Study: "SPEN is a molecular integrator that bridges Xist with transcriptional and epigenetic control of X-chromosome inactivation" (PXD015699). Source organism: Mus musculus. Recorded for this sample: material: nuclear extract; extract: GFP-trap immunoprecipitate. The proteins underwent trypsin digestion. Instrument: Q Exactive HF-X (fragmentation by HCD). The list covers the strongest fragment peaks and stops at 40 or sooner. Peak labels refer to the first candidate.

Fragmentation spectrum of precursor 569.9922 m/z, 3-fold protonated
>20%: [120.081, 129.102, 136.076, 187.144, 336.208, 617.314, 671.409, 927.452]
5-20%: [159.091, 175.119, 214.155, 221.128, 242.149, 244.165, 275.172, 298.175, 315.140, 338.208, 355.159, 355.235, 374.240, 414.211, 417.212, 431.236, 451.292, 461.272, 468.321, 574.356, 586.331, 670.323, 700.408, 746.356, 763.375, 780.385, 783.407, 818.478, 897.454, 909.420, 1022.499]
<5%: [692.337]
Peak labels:
m/z 275.172: y2+
m/z 374.240: y3+
m/z 461.272: y4+
m/z 574.356: y5+
m/z 671.409: y6+
m/z 336.208: y6++
m/z 818.478: y7+
m/z 242.149: b2+
m/z 355.235: b3+
m/z 468.321: b4+
m/z 129.102: y1-H2O+
m/z 338.208: b3-NH3+
m/z 451.292: b4-NH3+
m/z 700.408: b6-H2O+
m/z 214.155: a2+
m/z 298.175: int PLS
m/z 417.212: int ATFP
m/z 120.081: imm F
m/z 136.076: imm Y
Peptide call: QILLYSATFPLSVQK - secure
Modifications: none | Calculated mass: 1706.9607 Da | Cleavages seen: 9 of 14 | Protein match: Probable ATP-dependent RNA helicase DDX6 (Ddx6, P54823) | Taxon: Mus musculus | Neutral mass: 1706.955 Da | Residues whose order the peaks leave open: Q1-I2, Y5-T8, Q14-K15
Further peaks fit a co-eluting peptide: DGTVWQLYEWQQR (3+), giving y1+ 175.119, y3+ 431.236, y4+ 617.314, y5+ 746.356, y6+ 909.420, y7+ 1022.499